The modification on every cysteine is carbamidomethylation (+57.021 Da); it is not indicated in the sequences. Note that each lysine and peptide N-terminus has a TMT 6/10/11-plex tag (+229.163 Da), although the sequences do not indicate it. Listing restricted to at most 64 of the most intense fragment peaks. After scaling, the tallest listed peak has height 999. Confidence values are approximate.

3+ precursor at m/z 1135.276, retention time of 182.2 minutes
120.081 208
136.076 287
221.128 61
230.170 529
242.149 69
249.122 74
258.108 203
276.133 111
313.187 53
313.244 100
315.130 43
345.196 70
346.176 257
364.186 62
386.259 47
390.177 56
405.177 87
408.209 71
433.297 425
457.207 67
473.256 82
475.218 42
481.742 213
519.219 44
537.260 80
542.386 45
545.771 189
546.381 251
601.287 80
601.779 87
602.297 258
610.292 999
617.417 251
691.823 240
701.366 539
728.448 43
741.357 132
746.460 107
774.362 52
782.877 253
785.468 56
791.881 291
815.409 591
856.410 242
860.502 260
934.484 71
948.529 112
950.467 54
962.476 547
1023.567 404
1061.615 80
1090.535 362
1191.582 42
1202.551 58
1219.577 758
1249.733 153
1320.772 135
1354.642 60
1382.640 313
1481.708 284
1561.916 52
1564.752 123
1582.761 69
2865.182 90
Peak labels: 433.297 -> y2, 546.381 -> y3, 617.417 -> y4, 746.460 -> y5, 860.502 -> y6, 1023.567 -> y7, 1249.733 -> y9, 1320.772 -> y10, 1561.916 -> y13, 345.196 -> b1, 473.256 -> b2, 602.297 -> b3, 701.366 -> b4, 815.409 -> b5, 962.476 -> b6, 1090.535 -> b7, 1219.577 -> b8, 1382.640 -> b9, 1481.708 -> b10, 1582.761 -> b11, 728.448 -> y5-H2O, 1202.551 -> b8-NH3, 1564.752 -> b11-H2O, 934.484 -> a6, 1191.582 -> a8, 1354.642 -> a9, 221.128 -> internal-TF-CO, 242.149 -> internal-LGA, 249.122 -> internal-TF, 258.108 -> internal-QE, 276.133 -> internal-FQ, 313.187 -> internal-GALA, 315.130 -> internal-NEA, 346.176 -> internal-YVT-H2O, 364.186 -> internal-YVT, 390.177 -> internal-NFQ, 405.177 -> internal-FQE, 519.219 -> internal-NFQE, 542.386 -> internal-ALK, 120.081 -> imm. F, 136.076 -> imm. Y, 230.170 -> whole tag
Likeliest peptide: DQEVNFQEYVTFLGALALIYNEALKG
Chance of being right: 99%
Mods: only the fixed ones; Molecular formula: C152[13C]8H245N33[15N]2O46; Bond coverage: 20 of 25; From protein: Protein S100-A6 (S100A6, P06703); Location: 65-90; Measured neutral mass: 3402.806 Da

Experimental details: Sample source (organism): Homo sapiens. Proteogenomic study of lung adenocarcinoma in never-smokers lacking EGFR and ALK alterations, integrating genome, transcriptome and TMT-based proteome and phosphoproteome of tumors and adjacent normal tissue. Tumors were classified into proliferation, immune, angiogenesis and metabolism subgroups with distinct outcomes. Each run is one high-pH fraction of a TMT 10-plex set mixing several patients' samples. Enzyme used for proteolysis: trypsin. Acquisition: HCD on Q Exactive.